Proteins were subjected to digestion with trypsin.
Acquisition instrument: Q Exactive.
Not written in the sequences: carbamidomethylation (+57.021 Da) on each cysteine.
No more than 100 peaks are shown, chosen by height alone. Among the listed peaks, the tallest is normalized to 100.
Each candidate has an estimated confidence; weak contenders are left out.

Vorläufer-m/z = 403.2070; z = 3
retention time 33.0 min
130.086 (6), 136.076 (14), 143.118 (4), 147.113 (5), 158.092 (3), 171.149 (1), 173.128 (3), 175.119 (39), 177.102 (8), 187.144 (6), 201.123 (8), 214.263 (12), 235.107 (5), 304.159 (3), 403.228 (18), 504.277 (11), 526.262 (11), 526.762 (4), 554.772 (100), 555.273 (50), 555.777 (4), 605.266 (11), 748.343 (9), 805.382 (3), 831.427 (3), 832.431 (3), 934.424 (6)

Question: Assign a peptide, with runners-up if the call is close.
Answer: VGFREDTVER
Reliability: 99%

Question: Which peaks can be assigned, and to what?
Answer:
ion	m/z
y9^2	554.772
y9^2+i	555.273
y1	175.119
y8^2	526.262
y4	504.277
y6	748.343
TV internal	201.123
y9^2+2i	555.777
y8^2+i	526.762
b7	805.382
TV-CO internal	173.128
y1-NH3	158.092
y2	304.159